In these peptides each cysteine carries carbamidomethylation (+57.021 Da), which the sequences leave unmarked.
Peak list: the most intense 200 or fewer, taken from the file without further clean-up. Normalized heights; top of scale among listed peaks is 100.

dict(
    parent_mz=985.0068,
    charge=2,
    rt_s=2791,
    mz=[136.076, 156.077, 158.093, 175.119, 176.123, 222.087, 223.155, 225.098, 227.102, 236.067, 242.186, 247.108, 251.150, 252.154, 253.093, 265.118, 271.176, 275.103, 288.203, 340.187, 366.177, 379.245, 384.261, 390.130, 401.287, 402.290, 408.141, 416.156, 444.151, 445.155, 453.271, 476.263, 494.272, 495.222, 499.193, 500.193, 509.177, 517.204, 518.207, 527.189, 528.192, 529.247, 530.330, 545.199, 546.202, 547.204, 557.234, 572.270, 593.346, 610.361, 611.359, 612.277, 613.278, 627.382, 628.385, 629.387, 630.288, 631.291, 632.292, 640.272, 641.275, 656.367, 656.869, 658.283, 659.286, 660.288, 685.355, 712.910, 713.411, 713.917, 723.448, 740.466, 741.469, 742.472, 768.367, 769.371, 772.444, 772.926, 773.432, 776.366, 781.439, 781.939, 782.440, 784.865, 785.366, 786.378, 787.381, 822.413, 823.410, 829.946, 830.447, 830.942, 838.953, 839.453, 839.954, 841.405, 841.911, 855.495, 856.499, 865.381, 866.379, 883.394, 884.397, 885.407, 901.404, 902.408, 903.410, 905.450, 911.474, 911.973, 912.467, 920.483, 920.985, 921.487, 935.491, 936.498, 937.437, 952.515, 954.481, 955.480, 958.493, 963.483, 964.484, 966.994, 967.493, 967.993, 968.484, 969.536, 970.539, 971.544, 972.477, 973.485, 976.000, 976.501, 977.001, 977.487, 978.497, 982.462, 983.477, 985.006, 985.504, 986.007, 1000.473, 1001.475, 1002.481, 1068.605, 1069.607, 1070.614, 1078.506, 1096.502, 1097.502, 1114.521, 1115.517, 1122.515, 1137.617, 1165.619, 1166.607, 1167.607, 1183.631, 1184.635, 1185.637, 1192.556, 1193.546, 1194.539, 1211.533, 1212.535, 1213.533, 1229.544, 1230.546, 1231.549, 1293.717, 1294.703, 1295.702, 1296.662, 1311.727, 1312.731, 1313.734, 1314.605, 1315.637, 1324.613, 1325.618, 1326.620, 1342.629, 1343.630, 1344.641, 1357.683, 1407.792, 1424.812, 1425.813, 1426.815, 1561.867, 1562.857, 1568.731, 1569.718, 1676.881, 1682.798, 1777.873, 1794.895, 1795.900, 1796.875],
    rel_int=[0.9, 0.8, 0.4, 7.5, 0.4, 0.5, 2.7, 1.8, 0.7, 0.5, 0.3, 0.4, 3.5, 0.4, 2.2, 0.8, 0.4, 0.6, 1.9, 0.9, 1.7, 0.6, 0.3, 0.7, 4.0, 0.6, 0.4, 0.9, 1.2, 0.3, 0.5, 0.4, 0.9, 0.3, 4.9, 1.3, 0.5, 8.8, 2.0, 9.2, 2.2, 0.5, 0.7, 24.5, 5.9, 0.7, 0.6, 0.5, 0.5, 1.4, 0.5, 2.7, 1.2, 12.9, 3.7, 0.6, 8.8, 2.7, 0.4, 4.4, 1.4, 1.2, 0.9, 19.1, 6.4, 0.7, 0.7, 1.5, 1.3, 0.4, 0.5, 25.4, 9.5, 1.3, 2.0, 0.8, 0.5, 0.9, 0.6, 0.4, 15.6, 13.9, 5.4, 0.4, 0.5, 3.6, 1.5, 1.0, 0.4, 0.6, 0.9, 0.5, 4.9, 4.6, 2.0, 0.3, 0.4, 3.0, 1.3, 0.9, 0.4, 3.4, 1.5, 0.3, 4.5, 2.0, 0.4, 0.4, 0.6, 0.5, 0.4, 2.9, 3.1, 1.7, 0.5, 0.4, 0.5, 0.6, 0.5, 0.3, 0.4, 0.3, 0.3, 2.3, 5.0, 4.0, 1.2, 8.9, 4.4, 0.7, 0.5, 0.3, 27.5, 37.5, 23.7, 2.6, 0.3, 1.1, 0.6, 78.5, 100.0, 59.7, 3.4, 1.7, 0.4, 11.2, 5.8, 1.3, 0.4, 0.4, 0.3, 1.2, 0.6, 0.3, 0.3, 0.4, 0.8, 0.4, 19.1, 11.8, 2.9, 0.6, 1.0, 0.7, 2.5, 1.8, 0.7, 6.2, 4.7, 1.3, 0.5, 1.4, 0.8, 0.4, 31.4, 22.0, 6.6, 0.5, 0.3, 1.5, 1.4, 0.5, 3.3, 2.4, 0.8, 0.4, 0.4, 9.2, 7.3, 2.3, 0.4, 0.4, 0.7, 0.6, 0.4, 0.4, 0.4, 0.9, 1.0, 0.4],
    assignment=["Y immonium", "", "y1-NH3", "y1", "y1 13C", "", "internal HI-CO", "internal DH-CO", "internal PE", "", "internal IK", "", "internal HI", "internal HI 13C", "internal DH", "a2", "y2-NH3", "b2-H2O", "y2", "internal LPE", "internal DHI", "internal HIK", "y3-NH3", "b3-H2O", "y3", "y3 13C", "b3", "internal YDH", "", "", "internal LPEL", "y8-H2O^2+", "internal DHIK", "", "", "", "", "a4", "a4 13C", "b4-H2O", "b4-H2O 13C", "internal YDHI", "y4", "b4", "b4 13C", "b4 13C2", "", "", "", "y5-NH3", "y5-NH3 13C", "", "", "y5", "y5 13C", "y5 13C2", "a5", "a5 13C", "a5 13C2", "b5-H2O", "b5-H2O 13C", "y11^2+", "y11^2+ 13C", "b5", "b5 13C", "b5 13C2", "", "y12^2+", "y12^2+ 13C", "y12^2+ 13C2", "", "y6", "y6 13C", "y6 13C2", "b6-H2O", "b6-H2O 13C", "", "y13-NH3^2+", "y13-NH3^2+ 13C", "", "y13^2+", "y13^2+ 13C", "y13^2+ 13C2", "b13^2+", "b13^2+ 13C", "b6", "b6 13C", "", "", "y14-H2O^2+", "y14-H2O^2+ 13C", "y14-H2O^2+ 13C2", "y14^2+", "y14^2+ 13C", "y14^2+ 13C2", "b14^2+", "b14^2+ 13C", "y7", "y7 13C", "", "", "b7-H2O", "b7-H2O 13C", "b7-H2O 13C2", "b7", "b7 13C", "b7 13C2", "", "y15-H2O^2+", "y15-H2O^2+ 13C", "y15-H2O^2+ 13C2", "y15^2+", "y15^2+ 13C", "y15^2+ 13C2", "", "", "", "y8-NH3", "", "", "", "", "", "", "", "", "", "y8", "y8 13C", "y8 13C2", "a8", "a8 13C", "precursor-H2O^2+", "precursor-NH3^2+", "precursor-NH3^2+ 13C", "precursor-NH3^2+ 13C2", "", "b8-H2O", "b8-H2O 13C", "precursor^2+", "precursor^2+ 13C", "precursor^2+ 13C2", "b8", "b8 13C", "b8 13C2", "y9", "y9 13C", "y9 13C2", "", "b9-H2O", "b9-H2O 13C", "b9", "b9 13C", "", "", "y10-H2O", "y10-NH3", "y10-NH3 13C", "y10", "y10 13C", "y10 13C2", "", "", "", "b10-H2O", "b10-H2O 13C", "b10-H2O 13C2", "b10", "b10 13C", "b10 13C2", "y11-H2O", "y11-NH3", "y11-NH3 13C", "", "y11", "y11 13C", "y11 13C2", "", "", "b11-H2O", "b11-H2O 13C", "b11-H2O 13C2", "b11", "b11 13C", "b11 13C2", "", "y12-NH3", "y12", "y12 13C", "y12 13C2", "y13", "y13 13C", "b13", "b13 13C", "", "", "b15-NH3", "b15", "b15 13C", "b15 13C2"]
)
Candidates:
  EYDHIKDVNDLPELLR	99%
PTMs: none; Chemical formula: C87H137N23O29; Share of listed intensity explained: 95%; Bond coverage: 15 of 15; Protein match: Inorganic pyrophosphatase (ppa, A0A6L9JM01); Measured neutral mass: 1967.999 Da; Order taken from the database: none

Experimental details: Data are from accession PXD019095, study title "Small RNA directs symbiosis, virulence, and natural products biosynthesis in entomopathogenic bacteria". The origin of the sample is Photorhabdus laumondii. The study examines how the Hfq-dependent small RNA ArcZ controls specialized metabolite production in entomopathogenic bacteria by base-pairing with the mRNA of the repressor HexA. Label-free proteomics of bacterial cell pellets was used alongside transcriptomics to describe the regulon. Cell pellets lysed in deoxycholate buffer, reduced with TCEP, alkylated with chloroacetamide, trypsin digested, desalted on C18 spin columns; nanoLC C18 30 min gradient on Q Exactive Plus, label-free quantification. Protein digestion was performed with trypsin.